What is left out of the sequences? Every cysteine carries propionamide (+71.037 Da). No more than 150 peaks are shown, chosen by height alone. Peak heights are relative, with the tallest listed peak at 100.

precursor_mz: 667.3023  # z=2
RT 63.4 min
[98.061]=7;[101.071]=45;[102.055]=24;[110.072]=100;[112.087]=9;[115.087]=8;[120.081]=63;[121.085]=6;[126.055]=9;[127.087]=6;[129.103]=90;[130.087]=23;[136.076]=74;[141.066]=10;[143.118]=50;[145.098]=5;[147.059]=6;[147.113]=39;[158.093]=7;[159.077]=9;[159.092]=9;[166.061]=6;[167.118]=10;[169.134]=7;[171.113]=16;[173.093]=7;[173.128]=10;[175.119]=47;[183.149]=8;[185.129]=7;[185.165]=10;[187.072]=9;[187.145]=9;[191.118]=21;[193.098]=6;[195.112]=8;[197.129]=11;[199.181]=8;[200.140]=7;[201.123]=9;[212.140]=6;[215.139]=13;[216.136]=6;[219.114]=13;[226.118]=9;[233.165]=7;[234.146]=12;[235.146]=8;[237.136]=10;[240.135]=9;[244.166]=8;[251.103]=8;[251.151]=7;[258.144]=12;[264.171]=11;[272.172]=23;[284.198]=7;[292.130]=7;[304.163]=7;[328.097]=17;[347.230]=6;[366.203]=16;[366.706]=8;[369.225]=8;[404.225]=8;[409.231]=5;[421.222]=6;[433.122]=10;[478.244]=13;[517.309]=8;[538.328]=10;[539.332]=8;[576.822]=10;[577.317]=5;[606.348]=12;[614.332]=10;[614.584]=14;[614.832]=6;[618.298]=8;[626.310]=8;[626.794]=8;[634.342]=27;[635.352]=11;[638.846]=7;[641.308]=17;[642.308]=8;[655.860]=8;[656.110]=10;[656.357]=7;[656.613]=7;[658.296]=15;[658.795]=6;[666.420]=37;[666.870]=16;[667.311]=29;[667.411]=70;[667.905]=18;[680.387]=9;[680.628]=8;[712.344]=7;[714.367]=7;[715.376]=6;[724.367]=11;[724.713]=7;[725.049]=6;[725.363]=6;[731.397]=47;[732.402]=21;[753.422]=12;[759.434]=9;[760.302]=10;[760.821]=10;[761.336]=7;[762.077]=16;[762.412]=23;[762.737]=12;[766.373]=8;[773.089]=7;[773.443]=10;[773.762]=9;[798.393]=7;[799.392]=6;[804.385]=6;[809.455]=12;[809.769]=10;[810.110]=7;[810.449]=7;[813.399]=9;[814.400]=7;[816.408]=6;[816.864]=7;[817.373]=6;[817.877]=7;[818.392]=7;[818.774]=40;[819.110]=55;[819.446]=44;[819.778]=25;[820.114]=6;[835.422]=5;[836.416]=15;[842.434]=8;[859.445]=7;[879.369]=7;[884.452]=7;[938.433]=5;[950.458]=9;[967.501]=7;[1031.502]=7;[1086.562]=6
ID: QCM(ox)MFSATLSK (70%); or QCMM(ox)FSATLSK (30%)
Too few site-determining ions to place the modification firmly.
Species: Homo sapiens
Fragment matches, assuming the first:
129.103  y1-H2O
120.081  imm. F
101.071  a1
147.113  y1
130.087  y1-NH3
658.296  precursor-H2O++
753.422  y7
234.146  y2
606.348  y6
433.122  b3-NH3
1031.502  y9
251.151  y5-H2O++
884.452  y8
967.501  y9-CH4SO
658.795  precursor-H2O++ M+1
121.085  imm. F M+1
216.136  y2-H2O
347.230  y3

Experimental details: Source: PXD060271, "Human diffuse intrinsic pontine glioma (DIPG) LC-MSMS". organism=Homo sapiens. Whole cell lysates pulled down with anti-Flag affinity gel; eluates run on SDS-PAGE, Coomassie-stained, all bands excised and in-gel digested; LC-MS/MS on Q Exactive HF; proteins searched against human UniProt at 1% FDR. Protease: trypsin. Acquisition details: instrument Q Exactive HF, fragmentation HCD.